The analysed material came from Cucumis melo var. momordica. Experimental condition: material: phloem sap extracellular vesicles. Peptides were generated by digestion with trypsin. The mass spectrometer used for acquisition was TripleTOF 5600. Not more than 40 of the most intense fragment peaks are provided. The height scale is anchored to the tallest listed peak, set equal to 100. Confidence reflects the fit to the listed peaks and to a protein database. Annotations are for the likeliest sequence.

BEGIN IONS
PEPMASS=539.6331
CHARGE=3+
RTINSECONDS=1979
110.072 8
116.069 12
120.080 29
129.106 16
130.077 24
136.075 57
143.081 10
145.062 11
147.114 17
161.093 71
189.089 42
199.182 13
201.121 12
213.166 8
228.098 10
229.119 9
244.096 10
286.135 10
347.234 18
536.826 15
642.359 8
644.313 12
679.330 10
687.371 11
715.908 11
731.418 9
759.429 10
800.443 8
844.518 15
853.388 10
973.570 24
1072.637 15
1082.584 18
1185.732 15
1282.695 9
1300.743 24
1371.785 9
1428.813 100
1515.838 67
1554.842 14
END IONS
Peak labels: 147.11: y1+; 347.23: y3+; 844.52: y7+; 973.57: y8+; 1072.64: y9+; 536.83: y9++; 1185.73: y10+; 1300.74: y11+; 1371.79: y12+; 1428.81: y13+; 1515.84: y14+; 189.09: b2+; 644.31: b7+; 642.36: y11-NH3++; 228.10: b3-H2O+; 161.09: a2+; 145.06: internal SG; 229.12: internal DL
Suggested sequence: TSGADLVEIRLDSLK
Chance of being right: 99%
Molecular formula: C69H121N19O25
Precursor error: -0.4 ppm
Explained intensity: 60%
Backbone bonds with an ion: 10 of 14
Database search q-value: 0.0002